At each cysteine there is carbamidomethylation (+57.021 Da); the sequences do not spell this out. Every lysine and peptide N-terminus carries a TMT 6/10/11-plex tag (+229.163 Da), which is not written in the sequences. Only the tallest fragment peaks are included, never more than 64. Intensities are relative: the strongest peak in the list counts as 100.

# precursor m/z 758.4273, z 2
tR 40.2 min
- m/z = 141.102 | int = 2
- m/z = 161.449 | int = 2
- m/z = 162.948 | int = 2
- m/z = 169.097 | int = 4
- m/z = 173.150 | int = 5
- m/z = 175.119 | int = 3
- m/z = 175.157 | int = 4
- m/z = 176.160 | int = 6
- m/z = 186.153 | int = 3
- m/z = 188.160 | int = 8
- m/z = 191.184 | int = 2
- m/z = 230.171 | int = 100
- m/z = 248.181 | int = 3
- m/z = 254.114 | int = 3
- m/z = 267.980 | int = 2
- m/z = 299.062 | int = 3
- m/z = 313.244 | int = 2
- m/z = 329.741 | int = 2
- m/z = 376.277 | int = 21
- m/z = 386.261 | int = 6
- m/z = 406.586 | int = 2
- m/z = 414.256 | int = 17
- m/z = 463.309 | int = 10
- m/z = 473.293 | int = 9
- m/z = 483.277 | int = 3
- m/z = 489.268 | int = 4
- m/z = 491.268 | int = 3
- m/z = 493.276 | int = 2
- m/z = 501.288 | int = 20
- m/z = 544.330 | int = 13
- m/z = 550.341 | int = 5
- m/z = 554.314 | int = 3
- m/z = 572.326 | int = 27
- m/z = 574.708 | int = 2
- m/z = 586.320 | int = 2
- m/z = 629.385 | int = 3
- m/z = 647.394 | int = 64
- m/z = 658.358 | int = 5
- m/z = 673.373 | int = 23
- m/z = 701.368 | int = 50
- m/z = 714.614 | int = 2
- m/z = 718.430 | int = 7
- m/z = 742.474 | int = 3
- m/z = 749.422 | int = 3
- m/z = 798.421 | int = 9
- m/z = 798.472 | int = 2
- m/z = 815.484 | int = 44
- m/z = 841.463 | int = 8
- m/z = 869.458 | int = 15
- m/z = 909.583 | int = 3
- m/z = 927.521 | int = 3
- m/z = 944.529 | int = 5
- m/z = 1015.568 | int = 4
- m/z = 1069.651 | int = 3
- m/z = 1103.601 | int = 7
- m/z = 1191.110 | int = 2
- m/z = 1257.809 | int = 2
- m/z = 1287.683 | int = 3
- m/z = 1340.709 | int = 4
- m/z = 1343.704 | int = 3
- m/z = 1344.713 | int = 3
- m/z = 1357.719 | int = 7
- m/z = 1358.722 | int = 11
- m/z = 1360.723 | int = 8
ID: PSSAEPAPSSK - 99%
PTMs: only the fixed ones | Formula: C60[13C]8H112N14[15N]2O22 | Intensity explained: 78% | Backbone bonds with an ion: 9 of 10 | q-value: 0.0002 | Protein match: Brain acid soluble protein 1 (Basp1, Q91XV3) | Taxon: Mus musculus | Observed mass: 1514.840 Da
Annotated peaks: 376.277 = y1 +K, 463.309 = y2 +S, 550.341 = y3 +S, 647.394 = y4 +P, 718.430 = y5 +A, 815.484 = y6 +P, 944.529 = y7 +E, 1015.568 = y8 +A, 414.256 = b2 +PS, 501.288 = b3 +S, 572.326 = b4 +A, 701.368 = b5 +E, 798.421 = b6 +P, 869.458 = b7 +A, 629.385 = y4-18, 483.277 = b3-18, 554.314 = b4-18, 386.261 = a2, 473.293 = a3, 544.330 = a4, 673.373 = a5, 841.463 = a7, 749.422 = parent-18^2, 141.102 = int PA-28, 169.097 = int PA, 230.171 = intact tag

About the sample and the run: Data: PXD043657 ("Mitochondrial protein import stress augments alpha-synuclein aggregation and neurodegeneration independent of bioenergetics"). This sample is of Mus musculus origin. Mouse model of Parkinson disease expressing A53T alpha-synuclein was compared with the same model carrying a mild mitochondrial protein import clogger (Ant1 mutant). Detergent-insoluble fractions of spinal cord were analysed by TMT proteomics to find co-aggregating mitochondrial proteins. The sample: material: spinal cord, Triton X-100 insoluble fraction; extract: 0.5% Triton X-100 insoluble fraction. Protein digestion was performed with trypsin. MS instrument: Orbitrap Fusion Lumos.